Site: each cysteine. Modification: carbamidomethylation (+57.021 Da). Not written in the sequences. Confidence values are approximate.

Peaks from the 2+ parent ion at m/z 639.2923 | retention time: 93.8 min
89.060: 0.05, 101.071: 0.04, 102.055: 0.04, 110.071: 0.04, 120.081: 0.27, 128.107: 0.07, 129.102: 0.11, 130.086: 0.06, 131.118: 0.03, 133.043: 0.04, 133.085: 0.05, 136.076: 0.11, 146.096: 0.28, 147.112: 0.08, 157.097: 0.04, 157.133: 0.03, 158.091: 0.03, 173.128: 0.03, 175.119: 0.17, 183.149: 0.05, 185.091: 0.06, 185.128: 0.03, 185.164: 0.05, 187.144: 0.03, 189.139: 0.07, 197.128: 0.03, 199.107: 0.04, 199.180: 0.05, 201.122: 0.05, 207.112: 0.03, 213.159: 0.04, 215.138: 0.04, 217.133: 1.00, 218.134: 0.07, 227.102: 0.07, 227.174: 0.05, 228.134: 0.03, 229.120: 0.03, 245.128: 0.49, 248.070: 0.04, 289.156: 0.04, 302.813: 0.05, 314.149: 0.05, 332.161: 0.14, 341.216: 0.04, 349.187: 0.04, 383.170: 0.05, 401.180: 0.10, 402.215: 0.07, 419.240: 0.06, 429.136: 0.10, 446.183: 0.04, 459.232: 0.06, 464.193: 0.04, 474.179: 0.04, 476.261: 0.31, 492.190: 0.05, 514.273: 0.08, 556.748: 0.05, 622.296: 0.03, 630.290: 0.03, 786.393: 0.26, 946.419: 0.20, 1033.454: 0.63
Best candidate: [Delta:H(2)C(2)]-FASCFYGPFR
Confidence: 85%
Calculated monoisotopic mass: 1276.5699 Da | Bond coverage: 6 of 9 | Neutral mass: 1276.570 Da
What each peak is: 175.119 [y1], 419.240 [y3], 476.261 [y4], 786.393 [y6], 946.419 [y7], 1033.454 [y8], 245.128 [b2], 332.161 [b3], 492.190 [b4], 158.091 [y1-NH3], 402.215 [y3-NH3], 459.232 [y4-NH3], 622.296 [y5-NH3], 314.149 [b3-H2O], 474.179 [b4-H2O], 146.096 [a1], 217.133 [a2], 464.193 [a4], 630.290 [prec-H2O++], 248.070 [internal SC], 120.081 [imm. F], 133.043 [imm. C(cam)], 136.076 [imm. Y]

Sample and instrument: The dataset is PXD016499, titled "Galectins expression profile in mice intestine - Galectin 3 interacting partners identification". This sample is of Mus musculus origin. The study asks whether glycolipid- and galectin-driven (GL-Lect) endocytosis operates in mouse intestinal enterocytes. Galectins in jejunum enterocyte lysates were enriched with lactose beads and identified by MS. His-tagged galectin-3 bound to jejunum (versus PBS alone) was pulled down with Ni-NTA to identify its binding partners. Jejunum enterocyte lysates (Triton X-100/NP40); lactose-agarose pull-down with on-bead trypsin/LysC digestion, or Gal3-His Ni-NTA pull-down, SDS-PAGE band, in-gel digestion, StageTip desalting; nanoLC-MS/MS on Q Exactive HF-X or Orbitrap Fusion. Sample details: strain: C57BL/6; material: jejunum enterocytes. Digestion protease: trypsin. Fragmentation | HCD.